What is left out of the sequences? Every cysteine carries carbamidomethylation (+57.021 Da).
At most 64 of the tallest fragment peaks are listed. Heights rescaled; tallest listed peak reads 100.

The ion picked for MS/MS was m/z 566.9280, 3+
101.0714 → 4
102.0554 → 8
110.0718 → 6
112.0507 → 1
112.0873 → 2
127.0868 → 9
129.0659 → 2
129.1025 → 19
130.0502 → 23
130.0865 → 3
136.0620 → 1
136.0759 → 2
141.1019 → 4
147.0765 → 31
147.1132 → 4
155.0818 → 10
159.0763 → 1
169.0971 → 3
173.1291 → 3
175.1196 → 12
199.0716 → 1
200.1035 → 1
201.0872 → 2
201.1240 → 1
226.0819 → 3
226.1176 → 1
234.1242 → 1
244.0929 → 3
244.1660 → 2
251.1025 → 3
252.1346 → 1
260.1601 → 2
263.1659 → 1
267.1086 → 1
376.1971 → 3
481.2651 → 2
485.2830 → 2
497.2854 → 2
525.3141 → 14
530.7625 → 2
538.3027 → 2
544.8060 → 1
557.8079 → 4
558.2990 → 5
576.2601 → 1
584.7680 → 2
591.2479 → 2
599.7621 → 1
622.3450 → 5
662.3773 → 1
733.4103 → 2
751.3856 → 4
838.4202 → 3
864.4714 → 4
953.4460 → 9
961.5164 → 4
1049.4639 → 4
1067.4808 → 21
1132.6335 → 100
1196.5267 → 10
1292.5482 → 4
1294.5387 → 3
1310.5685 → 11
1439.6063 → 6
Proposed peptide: RVTQHESDNENEIQ
Confidence in the match: high
Other candidates: none
PTMs: none
Protein: Zinc finger MYM-type protein 4 (ZMYM4, Q5VZL5)
Residues: 116-129
Taxon: Homo sapiens
Annotation: 147.0765 is y1, 260.1601 is y2, 485.2830 is b4, 622.3450 is b5, 751.3856 is b6, 376.1971 is b6++, 838.4202 is b7, 953.4460 is b8, 1067.4808 is b9, 1196.5267 is b10, 1310.5685 is b11, 1439.6063 is b12, 129.0659 is y1-H2O, 130.0502 is y1-NH3, 1049.4639 is b9-H2O, 1292.5482 is b11-H2O, 101.0714 is imm. Q, 102.0554 is imm. E, 110.0718 is imm. H, 112.0873 is imm. R-NH3

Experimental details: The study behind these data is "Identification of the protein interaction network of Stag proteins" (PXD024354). Species sampled: Homo sapiens. Recorded for this sample: strain: HCT116 RAD21-mAID-mClover OsTIR1; material: chromatin-bound protein immunoprecipitate. The proteins were cleaved with trypsin. Instrument of acquisition: Q Exactive. Charge deconvolution was applied to those fragments whose charge was readable.